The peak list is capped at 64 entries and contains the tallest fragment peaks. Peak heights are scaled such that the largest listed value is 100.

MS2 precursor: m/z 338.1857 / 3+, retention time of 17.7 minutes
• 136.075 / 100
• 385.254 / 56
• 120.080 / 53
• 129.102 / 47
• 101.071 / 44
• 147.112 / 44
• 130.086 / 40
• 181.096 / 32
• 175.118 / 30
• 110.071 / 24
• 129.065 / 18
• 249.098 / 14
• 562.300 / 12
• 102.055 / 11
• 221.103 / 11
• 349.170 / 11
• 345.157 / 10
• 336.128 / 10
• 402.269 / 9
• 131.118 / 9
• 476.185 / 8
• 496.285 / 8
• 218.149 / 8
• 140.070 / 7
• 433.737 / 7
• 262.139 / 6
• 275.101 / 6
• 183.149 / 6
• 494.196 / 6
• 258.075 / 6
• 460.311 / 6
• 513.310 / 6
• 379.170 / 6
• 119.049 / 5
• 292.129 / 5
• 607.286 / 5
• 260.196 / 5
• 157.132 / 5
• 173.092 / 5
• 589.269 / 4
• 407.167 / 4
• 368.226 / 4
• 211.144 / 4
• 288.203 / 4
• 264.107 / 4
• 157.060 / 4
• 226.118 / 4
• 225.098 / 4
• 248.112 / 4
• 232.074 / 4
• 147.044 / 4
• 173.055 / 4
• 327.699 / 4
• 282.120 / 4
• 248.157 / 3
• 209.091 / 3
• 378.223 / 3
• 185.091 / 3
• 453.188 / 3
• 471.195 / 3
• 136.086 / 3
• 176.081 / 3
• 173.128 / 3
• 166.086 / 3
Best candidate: GAETGHSLLK
Reliability: confident
Mods: none
Molecular formula: C43H73N13O15
Calculated monoisotopic mass: 1011.5349 Da
Protein: V-type proton ATPase subunit D (DASC09_036970, A0AAV5QNI3)
Residues: 26-35
Explained peaks: 101.071 is a2, 102.055 is Imm-E, 110.071 is Imm-H, 129.065 is b2, 129.102 is y1-H2O, 130.086 is y1-NH3, 147.112 is y1, 260.196 is y2, 264.107 is internal-GHS-H2O, 282.120 is internal-GHS, 327.699 is y6^2, 378.223 is y7^2, 433.737 is y8-H2O^2, 460.311 is y4

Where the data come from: Enzyme: trypsin. Setup: Q Exactive, HCD.